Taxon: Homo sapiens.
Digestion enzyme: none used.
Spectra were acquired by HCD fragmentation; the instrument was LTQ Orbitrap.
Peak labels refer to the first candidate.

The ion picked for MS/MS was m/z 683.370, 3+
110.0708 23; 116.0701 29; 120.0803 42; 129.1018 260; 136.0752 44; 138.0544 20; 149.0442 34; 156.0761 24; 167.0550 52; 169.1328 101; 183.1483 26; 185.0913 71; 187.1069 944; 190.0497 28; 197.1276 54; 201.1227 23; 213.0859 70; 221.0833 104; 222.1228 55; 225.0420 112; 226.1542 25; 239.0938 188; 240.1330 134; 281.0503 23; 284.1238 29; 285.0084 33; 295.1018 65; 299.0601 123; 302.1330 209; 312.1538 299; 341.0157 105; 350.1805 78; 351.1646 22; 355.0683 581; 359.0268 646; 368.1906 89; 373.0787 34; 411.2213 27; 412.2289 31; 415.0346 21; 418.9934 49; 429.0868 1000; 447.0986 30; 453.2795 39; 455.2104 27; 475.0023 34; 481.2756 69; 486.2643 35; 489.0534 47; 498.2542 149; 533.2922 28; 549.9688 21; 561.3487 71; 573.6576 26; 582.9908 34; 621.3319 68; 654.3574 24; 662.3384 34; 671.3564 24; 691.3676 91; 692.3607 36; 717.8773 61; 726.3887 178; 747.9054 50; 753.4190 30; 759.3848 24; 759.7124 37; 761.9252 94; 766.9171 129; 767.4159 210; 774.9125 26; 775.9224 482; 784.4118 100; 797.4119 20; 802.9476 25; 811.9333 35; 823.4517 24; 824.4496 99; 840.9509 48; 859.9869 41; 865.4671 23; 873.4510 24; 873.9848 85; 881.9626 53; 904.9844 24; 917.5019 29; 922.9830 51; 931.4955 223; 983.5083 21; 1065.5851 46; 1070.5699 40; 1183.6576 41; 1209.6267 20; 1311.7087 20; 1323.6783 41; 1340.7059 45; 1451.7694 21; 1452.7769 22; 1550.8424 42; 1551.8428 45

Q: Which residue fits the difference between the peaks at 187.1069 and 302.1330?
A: The two peaks differ by 115.0261; this matches aspartate (D), residue mass 115.0269.

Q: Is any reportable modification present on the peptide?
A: Yes; cyclisation to pyroglutamate on the N-terminus.

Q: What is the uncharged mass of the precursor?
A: A neutral mass of 2047.088 Da follows from (m/z − 1.00728) × 3.

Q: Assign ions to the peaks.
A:
187.11	y2
302.13	y3
498.25	y5
983.51	y10
691.37	y13 2+
784.41	y14 2+
840.95	y15 2+
904.98	y16 2+
240.13	b2
368.19	b3
481.28	b4
823.45	b6
412.23	b6 2+
1065.59	b8
533.29	b8 2+
1209.63	b10
1323.68	b11
662.34	b11 2+
1451.77	b12
726.39	b12 2+
1550.84	b13
775.92	b13 2+
824.45	b14 2+
873.98	b15 2+
931.50	b16 2+
284.12	y3-H2O
222.12	b2-H2O
350.18	b3-H2O
351.16	b3-NH3
717.88	b12-NH3 2+
766.92	b13-H2O 2+
767.42	b13-NH3 2+
865.47	b15-NH3 2+
922.98	b16-NH3 2+
453.28	a4
169.13	VP-CO internal
185.09	DP-CO internal
197.13	VP internal
213.09	DP internal
312.15	PVD internal
411.22	VPVD internal
1452.78	b12 M+1
1551.84	b13 M+1

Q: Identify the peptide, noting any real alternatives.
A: [-17.0265]-QKQIWRIEGSNKVPVDPA - 0.99

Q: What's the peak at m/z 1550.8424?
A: m/z: 1550.8424 | Ion: b13 | Description: the first 13 residues (QKQIWRIEGSNKV), charge 1+